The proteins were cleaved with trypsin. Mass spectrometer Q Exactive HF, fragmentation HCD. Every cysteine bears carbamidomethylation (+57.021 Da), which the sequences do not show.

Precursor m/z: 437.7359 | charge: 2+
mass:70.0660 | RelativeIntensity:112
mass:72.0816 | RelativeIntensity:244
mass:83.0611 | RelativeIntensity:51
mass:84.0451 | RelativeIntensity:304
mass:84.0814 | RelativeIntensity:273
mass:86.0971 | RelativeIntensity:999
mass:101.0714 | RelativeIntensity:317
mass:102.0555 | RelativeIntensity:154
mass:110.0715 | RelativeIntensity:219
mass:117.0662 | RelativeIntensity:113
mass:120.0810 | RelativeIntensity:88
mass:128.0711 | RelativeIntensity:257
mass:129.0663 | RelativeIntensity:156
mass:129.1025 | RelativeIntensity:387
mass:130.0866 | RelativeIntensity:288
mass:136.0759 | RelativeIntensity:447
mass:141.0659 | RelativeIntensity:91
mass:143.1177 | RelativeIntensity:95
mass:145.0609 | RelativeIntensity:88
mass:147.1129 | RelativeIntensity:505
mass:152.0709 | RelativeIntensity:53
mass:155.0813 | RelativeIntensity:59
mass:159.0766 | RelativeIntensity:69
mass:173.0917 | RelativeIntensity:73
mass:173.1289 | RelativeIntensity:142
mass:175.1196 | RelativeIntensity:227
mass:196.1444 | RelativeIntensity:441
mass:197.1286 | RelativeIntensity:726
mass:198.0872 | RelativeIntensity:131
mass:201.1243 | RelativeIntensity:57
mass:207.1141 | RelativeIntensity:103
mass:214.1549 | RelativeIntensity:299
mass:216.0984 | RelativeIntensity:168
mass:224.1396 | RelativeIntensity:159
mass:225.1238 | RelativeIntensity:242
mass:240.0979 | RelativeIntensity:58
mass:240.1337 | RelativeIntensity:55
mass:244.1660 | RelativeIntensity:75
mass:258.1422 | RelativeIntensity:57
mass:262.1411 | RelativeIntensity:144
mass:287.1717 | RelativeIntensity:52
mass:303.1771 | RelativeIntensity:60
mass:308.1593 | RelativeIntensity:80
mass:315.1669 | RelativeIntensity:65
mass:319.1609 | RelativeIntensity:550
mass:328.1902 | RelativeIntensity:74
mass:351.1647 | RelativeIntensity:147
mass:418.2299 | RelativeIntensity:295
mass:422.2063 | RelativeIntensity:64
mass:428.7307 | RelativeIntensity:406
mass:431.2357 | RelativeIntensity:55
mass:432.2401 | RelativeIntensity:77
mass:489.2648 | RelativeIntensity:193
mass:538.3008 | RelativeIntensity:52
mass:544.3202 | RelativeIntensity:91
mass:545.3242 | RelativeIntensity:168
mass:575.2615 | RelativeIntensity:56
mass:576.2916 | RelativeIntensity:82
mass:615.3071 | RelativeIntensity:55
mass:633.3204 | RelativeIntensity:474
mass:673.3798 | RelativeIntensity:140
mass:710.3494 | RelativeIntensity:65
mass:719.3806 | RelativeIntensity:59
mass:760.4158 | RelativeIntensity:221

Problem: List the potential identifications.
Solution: QLGSAVGDK
Posterior probability: 99%
Could also be: none

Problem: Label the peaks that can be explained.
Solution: 72.0816 (V immonium), 84.0451 (Q-NH3 immonium), 84.0814 (K-NH3 immonium), 86.0971 (L/I immonium), 101.0714 (a1), 117.0662 (internal GS-CO), 129.1025 (y1-H2O), 130.0866 (y1-NH3), 141.0659 (internal SA-H2O), 145.0609 (internal GS), 147.1129 (y1), 159.0766 (internal SA), 198.0872 (internal GSA-H2O), 214.1549 (a2), 216.0984 (internal GSA), 224.1396 (b2-H2O), 225.1238 (b2-NH3), 262.1411 (y2), 308.1593 (y7-H2O^2), 315.1669 (internal GSAV), 319.1609 (y3), 418.2299 (y4), 428.7307 (precursor-H2O^2), 489.2648 (y5), 538.3008 (b6-H2O), 615.3071 (y7-H2O), 633.3204 (y7), 710.3494 (b8-H2O)

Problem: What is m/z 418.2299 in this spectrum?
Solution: That's y4 at m/z 418.2299, in other words the last 4 residues (VGDK), charge 1+.

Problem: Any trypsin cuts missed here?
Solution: Missed cleavages: none.